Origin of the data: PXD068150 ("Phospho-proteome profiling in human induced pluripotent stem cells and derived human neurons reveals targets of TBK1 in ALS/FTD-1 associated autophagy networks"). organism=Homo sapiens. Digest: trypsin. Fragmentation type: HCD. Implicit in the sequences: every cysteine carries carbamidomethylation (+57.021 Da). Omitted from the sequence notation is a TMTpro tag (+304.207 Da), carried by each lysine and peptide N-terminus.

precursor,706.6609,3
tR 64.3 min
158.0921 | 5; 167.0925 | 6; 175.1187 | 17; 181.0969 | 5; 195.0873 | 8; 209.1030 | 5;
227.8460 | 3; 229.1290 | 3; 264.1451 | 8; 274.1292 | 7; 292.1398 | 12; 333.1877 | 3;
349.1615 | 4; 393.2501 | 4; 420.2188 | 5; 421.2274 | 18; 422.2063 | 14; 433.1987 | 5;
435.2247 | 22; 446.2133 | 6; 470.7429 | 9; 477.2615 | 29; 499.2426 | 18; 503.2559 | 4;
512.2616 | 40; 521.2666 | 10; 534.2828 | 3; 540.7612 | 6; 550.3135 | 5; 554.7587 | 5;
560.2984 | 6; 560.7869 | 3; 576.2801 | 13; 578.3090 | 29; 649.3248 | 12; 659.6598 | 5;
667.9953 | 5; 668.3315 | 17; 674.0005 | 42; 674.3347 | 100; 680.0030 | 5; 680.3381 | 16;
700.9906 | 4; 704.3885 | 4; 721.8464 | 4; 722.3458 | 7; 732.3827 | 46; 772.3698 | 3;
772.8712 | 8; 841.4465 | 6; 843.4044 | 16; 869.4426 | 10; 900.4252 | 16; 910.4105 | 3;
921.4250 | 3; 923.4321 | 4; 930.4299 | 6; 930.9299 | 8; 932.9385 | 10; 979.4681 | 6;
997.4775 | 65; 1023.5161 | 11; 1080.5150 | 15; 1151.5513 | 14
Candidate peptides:
1) GDTPGHAT[+79.9663]PGHGGATSSAR - 0.99
PTMs: phosphorylation on T8
Theoretical neutral mass: 2116.9612 Da
Error: -0.2 ppm
Bonds covered: 13 of 18
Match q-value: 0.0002
Protein match: Splicing factor 3B subunit 1 (SF3B1, O75533)
Protein positions: 271-289
Organism: Homo sapiens
Observed mass: 2116.961 Da
Assigned peaks: y1-NH3 (158.0921), int GH-CO (167.0925), y1 (175.1187), int GH (195.0873), int HA (209.1030), y2-NH3 (229.1290), int PGH (292.1398), y3 (333.1877), int PGHG (349.1615), y4 (420.2188), y9 2+ (422.2063), b6 2+ (435.2247), b7 2+ (470.7429), b2 (477.2615), y11 2+ (499.2426), y5-H2O (503.2559), b8-H3PO4 2+ (512.2616), y5 (521.2666), y12-H3PO4 2+ (540.7612), a3 (550.3135), b3-H2O (560.2984), b9-H3PO4 2+ (560.7869), y13-H3PO4 2+ (576.2801), b3 (578.3090), y7 (649.3248), parent-H3PO4 3+ (674.0005), parent-H3PO4 3+ 13C (674.3347), parent-NH3 3+ (700.9906), a5 (704.3885), y16-H3PO4 2+ (721.8464), y16-H3PO4 2+ 13C (722.3458), b5 (732.3827), y17-H3PO4 2+ (772.3698), a6 (841.4465), y9 (843.4044), b6 (869.4426), y10 (900.4252), y11-H2O (979.4681), y11 (997.4775), b8-H3PO4 (1023.5161), y12-H3PO4 (1080.5150), y13-H3PO4 (1151.5513)